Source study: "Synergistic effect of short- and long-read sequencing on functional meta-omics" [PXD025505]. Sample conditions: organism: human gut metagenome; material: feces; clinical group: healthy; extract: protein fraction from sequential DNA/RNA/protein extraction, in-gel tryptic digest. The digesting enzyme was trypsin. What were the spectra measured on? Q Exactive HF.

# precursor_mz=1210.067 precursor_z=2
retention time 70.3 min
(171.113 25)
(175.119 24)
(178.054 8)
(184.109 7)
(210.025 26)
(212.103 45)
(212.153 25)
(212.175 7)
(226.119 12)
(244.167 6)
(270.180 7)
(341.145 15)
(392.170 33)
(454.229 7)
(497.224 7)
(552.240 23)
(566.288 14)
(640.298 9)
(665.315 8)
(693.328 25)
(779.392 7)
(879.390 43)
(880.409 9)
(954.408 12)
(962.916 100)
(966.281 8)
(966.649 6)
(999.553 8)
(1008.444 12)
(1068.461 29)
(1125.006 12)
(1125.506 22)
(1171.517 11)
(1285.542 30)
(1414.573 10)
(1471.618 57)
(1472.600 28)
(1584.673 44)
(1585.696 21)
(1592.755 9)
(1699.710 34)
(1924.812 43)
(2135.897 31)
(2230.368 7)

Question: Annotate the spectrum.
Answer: y1 at 175.12, y3 at 392.17, y6 at 693.33, y8 at 879.39, y9 at 1008.44, y10 at 1171.52, y11 at 1285.54, y12 at 1414.57, y13 at 1471.62, y14 at 1584.67, y15 at 1699.71, y17 at 1924.81, y17^2+ at 962.92, y19 at 2135.90, y19^2+ at 1068.46, y20^2+ at 1125.01, b2 at 171.11, y17-NH3^2+ at 954.41, PN-CO internal at 184.11, PN internal at 212.10, PQ internal at 226.12, PQD internal at 341.15, PQDL internal at 454.23, PNPQD internal at 552.24, y20^2+ isotope at 1125.51

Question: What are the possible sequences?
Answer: AVLPNPQDLGENYEGETSIGC[Carbamidomethyl]R (0.99)

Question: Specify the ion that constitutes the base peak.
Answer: m/z 962.916 corresponds to y17^2+, i.e. the last 17 residues (PQDLGENYEGETSIGCR), charge 2+.

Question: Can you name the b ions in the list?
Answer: b2.

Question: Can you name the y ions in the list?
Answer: y1, y3, y6, y8, y9, y10, y11, y12, y13, y14, y15, y17, y19 and y20.